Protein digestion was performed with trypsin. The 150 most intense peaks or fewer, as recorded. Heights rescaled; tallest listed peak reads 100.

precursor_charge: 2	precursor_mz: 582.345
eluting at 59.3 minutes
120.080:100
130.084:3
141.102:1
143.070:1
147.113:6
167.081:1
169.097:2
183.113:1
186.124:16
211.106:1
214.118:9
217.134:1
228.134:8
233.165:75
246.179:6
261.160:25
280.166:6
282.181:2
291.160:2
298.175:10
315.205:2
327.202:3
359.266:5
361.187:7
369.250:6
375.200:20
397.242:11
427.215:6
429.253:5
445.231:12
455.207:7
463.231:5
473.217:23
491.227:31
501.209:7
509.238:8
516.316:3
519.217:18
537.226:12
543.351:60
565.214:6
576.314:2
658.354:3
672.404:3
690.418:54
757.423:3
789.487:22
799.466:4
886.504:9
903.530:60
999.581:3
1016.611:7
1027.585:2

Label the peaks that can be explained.
- y1 +K, 147.11
- y2 +V, 246.18
- y3 +L, 359.27
- y5 +PS, 543.35
- y6 +F, 690.42
- y7 +V, 789.49
- y8 +N, 903.53
- y9 +L, 1016.61
- b2 +FL, 261.16
- b3 +N, 375.20
- y1-NH3, 130.08
- y6-H2O, 672.40
- y8-NH3, 886.50
- a2, 233.17
- internal-NV-CO, 186.12
- internal-NV, 214.12
- internal-LN, 228.13
- internal-PSL-H2O, 280.17
- internal-PSL, 298.18
- internal-LNV, 327.20
- internal-NVF, 361.19
- internal-PSLV, 397.24
- F immonium, 120.08

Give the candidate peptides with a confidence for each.
1. FLNVFPSLVK	0.99

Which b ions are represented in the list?
b2 and b3.

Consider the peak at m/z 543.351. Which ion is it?
At m/z 543.351: y5, corresponding to the last 5 residues (PSLVK), charge 1+.

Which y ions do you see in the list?
y1, y2, y3, y5, y6, y7, y8 and y9.